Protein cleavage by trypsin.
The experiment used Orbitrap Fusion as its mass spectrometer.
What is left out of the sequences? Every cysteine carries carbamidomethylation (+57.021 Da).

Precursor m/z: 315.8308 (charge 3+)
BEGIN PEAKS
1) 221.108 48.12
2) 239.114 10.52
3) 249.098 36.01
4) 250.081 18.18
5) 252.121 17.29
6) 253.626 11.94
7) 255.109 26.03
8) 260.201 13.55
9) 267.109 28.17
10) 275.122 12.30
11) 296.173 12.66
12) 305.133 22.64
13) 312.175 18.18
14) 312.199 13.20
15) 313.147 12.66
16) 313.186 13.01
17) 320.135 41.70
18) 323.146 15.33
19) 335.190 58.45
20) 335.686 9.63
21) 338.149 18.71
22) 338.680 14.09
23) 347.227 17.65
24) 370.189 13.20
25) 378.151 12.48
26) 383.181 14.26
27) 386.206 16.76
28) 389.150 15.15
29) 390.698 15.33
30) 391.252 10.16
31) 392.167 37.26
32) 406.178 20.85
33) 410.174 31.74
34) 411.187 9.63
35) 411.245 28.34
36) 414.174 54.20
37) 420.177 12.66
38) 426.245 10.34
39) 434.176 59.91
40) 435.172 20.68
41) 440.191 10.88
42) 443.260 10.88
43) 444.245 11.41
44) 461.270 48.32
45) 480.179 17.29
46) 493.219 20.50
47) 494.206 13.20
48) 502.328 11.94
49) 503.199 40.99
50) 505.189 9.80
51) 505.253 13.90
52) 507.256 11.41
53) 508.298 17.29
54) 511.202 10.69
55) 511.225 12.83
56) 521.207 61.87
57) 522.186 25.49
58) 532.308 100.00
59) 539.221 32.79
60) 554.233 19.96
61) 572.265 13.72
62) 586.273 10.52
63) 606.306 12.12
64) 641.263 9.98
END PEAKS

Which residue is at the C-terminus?
Lysine, symbol K.

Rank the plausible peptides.
FEHANSLK
Confidence in the match: 0.99

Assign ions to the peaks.
532.308	y5
335.190	y6^2+
414.174	b3
461.270	y4
410.174	int(HANS)
347.227	y3
323.146	int(HAN)
390.698	y7-H2O^2+
260.201	y2
444.245	y4-NH3
443.260	y4-H2O